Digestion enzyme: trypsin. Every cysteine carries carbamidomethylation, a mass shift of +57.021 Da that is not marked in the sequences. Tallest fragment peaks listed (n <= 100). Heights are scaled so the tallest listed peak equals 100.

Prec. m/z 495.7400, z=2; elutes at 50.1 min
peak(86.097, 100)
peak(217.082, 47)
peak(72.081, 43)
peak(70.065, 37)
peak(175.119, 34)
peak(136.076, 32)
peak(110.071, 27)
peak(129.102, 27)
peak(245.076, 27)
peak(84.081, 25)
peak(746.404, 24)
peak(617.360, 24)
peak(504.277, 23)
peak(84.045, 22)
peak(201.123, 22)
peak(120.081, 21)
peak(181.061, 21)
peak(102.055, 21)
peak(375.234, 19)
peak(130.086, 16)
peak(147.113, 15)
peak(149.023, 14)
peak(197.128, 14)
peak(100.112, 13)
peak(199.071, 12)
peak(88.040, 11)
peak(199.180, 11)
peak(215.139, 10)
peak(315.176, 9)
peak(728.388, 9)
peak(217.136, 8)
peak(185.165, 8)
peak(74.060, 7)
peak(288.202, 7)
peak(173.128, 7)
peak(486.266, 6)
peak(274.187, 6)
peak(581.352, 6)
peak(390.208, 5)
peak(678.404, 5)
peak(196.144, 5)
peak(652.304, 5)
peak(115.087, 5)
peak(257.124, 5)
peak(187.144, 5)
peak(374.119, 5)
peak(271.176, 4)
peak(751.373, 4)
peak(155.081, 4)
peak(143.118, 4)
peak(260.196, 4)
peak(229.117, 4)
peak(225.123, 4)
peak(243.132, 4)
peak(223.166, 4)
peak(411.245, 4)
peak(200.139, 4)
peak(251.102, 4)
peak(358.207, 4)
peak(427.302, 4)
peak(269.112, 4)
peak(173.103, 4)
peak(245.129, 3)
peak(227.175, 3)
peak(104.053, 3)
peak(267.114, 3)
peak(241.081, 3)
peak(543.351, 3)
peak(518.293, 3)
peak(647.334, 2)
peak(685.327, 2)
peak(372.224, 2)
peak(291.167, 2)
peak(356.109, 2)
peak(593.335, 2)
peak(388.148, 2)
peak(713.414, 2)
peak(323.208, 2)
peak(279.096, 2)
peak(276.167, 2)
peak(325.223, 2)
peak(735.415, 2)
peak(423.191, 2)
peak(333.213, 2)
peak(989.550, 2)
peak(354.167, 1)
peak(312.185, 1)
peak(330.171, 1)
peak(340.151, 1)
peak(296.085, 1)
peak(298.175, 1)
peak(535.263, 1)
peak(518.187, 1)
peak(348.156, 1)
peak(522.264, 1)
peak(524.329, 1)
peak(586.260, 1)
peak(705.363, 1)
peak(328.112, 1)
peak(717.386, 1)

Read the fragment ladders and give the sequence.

Charge 2+ and m/z 495.7400 put the neutral mass of the precursor at 989.465 Da.

y fragments, read from the C-terminus, starting with one water and one proton (19.018):
y1 175.119: +156.101 = R
y2 288.202: +113.083 = L/I
y3 375.234: +87.032 = S
y4 504.277: +129.043 = E
y5 617.360: +113.083 = L/I
y6 746.404: +129.044 = E
Subtract the last y ion from the whole peptide (MH+): 244.07 = a gap that fits D + E, or M(+15.99) + P (order open)

Here is the b series, read from the N-terminus and starting from a proton (1.007):
b2 245.076: +244.069 = a gap that fits D + E, or M(+15.99) + P (order open)
b3 374.119: +129.043 = E

These singly charged ions give only part of the sequence: {244.069}ELESLR. I and L are not distinguished.

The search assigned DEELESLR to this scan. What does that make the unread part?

- DE: calculated 244.070, observed 244.069
Total: 989.467 Da calculated, 989.465 Da from the precursor.

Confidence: 99%
Annotated peaks: 84.05: Imm-E-H2O; 86.10: Imm-L/I; 88.04: a1+; 102.06: Imm-E; 175.12: y1+; 217.08: a2+; 245.08: b2+; 271.18: y2-NH3+; 288.20: y2+; 356.11: b3-H2O+; 358.21: y3-NH3+; 374.12: b3+; 375.23: y3+; 486.27: y4-H2O+; 504.28: y4+; 617.36: y5+; 728.39: y6-H2O+; 746.40: y6+
Likely co-fragmented peptide: QEYDESGPGIVHR, 3+, precursor 496.24. Ions: 411.25: y3+; 524.33: y4+; 581.35: y5+; 678.40: y6+